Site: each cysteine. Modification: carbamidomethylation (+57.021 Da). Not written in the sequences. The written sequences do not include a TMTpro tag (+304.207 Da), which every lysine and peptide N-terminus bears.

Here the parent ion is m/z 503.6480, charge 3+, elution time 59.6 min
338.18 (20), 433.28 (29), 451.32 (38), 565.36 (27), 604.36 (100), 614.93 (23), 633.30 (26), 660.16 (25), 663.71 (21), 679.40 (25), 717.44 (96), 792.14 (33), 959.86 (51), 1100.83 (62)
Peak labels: 451.32 y1 +K | 565.36 y2 +N | 679.40 y3 +N | 604.36 b3 +ALD | 717.44 b4 +L
First choice: ALDLLNNK
Probability correct: 99%
Share of listed intensity explained: 50%; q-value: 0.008; Protein's organism: Homo sapiens

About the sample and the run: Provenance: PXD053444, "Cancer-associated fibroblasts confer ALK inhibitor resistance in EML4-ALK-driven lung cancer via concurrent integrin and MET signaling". The biological material was derived from Homo sapiens. The study asks how cancer-associated fibroblasts make EML4-ALK-driven non-small cell lung cancer cells resistant to ALK kinase inhibitors. Cell-type-specific labelling with amino acid precursors (CTAP) was combined with TMTpro 16-plex expression proteomics to compare cancer cells in monoculture and in coculture with fibroblasts, treated with vehicle (DMSO) or an ALK inhibitor, with 4 replicates each. All runs here are high-pH fractions of one multiplexed pool. Experimental condition: run type: fraction series; extract: whole proteome (no phospho-enrichment); tmt channels: vehicle (DMSO) or ALK inhibitor (AL1), monoculture or coculture with fibroblasts, 4 replicates each; fraction: 22. Cleaved with trypsin. MS/MS acquired on Q Exactive.